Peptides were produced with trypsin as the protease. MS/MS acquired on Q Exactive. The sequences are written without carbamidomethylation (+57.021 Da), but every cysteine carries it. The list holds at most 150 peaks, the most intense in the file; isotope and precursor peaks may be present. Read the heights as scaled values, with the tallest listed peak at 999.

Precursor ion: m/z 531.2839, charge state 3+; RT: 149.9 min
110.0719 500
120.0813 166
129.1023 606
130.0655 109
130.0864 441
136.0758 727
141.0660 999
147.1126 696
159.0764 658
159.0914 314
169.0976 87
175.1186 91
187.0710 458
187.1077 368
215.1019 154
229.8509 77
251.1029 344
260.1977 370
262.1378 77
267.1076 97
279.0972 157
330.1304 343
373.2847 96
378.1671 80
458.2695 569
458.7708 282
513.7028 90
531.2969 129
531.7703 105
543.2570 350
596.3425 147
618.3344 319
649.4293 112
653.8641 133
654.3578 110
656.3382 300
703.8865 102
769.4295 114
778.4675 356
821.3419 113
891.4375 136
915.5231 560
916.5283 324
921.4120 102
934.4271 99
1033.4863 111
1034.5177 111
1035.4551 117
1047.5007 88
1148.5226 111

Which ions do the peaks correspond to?
  147.1126 y1 +K
  260.1977 y2 +L
  373.2847 y3 +L
  649.4293 y5 +YL
  778.4675 y6 +E
  915.5231 y7 +H
  458.2695 y7²⁺
  596.3425 y9²⁺ +YI
  653.8641 y10²⁺ +D
  187.0710 b2 +AD
  129.1023 y1-H2O
  130.0864 y1-NH3
  159.0764 a2
  187.1077 int DV-CO
  215.1019 int DV
  251.1029 int DY-CO
  267.1076 int HE
  279.0972 int DY
  330.1304 int DVD
  378.1671 int VDY
  543.2570 int YIHE
  110.0719 immonium H
  136.0758 immonium Y
  458.7708 y7²⁺ isotope
  916.5283 y7 isotope

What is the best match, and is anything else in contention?
- ADVDYIHEYLLLK: 0.99

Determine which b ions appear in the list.
b2.

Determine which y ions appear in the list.
y1, y2, y3, y5, y6, y7, y9 and y10.

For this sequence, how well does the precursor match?
Taking 531.2837 as the calculated m/z, the error equals +0.3 ppm.

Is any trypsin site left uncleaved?
The peptide contains none.